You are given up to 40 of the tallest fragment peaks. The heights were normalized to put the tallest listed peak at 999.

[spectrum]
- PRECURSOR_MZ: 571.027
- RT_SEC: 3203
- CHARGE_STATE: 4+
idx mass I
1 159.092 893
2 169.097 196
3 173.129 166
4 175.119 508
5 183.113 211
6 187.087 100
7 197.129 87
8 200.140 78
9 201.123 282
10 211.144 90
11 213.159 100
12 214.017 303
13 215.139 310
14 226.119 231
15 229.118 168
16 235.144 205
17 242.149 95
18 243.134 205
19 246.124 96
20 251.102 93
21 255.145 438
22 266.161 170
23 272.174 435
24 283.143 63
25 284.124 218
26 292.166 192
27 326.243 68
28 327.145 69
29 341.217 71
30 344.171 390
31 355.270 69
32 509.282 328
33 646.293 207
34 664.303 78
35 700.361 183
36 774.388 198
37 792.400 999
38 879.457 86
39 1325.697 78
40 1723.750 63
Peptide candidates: {"LDDPAGNSWIEYKPGEPQHK": "60%", "none of these": "40%"}
Measured neutral mass: 2280.079 Da
Fragment matches:
509.28 → y4
255.15 → y4(2+)
792.40 → y7
1325.70 → y11
229.12 → b2
266.16 → y2-H2O
774.39 → y7-H2O
201.12 → a2
226.12 → int PAG
284.12 → int DPA
646.29 → int PGEPQH
159.09 → immonium W

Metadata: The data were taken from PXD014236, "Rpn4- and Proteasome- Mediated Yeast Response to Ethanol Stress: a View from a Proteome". Sample source (organism): Saccharomyces cerevisiae. Experimental condition: medium: YPD. Proteolysis was carried out with trypsin. The peptides were measured on Q Exactive HF.